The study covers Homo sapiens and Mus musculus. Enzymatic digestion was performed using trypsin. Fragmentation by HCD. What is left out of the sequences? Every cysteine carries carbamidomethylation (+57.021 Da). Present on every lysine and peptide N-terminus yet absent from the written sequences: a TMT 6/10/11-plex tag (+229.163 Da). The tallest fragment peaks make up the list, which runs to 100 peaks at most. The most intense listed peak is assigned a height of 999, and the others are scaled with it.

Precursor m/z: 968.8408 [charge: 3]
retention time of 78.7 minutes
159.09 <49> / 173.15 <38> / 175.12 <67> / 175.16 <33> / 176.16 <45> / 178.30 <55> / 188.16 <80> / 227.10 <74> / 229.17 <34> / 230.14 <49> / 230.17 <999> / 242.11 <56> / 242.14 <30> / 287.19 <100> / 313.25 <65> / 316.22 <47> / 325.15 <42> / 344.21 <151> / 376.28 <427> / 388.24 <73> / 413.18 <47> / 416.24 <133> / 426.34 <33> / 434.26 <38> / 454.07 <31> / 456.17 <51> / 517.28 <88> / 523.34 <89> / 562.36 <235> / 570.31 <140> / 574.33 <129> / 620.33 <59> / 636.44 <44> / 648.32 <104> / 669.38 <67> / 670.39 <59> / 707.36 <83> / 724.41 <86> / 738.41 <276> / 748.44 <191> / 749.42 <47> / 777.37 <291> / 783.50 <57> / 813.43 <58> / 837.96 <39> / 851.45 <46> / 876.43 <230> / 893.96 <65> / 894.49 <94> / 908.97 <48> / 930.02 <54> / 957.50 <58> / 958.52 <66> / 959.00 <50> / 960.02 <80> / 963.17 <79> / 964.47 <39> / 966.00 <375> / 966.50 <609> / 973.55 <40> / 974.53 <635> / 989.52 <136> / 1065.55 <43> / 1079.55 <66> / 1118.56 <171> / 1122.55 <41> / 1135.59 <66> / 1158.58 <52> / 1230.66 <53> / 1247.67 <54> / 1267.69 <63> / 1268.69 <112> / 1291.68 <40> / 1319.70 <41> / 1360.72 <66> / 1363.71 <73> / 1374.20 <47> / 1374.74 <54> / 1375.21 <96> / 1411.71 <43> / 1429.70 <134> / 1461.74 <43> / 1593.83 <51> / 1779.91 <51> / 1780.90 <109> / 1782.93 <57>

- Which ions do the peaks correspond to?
  376.28: y1 +K
562.36: y2 +W
748.44: y3 +W
974.53: y5 +PE
1429.70: y9
287.19: b1 +G
416.24: b2 +E
517.28: b3 +T
648.32: b4 +M
777.37: b5 +E
876.43: b6 +V
989.52: b7 +I
1118.56: b8 +E
738.41: b9++ +K
966.00: b13++
957.50: y5-NH3
388.24: a2
963.17: precursor-NH3+++
227.10: PE internal
413.18: PEW internal
456.17: PEND internal
159.09: imm(W)
230.17: intact tag
966.50: b13++ isotope

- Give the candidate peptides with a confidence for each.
  GETMEVIEKPENDPEWWK
Estimated probability: 99%